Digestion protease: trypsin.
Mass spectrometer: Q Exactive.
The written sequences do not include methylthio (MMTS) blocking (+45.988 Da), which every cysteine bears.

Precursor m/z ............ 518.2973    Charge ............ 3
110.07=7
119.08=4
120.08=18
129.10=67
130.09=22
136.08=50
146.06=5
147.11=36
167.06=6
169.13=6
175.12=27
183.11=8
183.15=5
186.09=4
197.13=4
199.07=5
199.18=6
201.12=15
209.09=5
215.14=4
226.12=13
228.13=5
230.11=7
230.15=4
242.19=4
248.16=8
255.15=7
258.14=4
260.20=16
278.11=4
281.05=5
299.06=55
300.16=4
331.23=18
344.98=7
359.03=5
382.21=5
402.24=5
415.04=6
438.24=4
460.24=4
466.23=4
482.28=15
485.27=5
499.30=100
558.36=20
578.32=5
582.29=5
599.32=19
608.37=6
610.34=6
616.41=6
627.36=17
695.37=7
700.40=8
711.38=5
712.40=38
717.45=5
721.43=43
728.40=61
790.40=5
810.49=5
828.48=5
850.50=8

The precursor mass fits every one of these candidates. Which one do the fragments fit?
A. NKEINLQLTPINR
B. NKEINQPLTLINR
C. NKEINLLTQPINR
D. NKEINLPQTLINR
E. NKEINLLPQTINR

(C)
Matching the b and y ions to the spectrum gives 7 for A, 5 for B, 9 for C, 6 for D and 7 for E.

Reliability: very strong, 99%
Peak labels: y1 175.12, b2-NH3 226.12, b5^2 300.16, y3 402.24, y4-NH3 482.28, b4 485.27, y4 499.30, b5-NH3 582.29, b5 599.32, y5-NH3 610.34, y5 627.36, b6-NH3 695.37, y6-NH3 711.38, b6 712.40, y6 728.40